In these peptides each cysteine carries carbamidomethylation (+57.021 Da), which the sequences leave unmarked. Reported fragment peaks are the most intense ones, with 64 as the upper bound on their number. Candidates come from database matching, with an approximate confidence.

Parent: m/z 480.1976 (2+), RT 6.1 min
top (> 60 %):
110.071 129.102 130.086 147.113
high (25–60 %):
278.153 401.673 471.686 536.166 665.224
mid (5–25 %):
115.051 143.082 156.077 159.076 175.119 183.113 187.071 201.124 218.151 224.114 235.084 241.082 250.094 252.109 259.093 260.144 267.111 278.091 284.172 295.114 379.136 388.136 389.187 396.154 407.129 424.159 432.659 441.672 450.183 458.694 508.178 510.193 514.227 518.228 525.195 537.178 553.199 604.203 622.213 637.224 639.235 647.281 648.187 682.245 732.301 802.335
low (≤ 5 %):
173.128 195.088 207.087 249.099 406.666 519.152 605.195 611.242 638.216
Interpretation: [Carbamyl]-NHEEEMK
How sure: 0.90
Modified residues: carbamylation on the N-terminus; Molecular formula: C37H58N12O16S; Theoretical neutral mass: 958.3814 Da; Share of listed intensity explained: 61%
Identified fragments:
mz,ion
147.11,y_1+
278.15,y_2+
802.34,y_6+
401.67,y_6++
295.11,b_2+
424.16,b_3+
553.20,b_4+
682.25,b_5+
129.10,y_1-H2O+
130.09,y_1-NH3+
260.14,y_2-H2O+
389.19,y_3-H2O+
518.23,y_4-H2O+
278.09,b_2-NH3+
407.13,b_3-NH3+
471.69,prec-NH3++
241.08,int EE-H2O
249.10,int HE-H2O
259.09,int EE
267.11,int HE
388.14,int EEE
396.15,int HEE
525.20,int HEEE
110.07,Imm-H

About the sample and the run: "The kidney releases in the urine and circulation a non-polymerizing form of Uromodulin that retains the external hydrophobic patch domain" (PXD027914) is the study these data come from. Species sampled: Homo sapiens. Sample details: material: urine; method: Orbitrap Exploris 480, FAIMS 3 compensation voltages, 180 min gradient. Protein cleavage by trypsin. How were the ions fragmented? By HCD.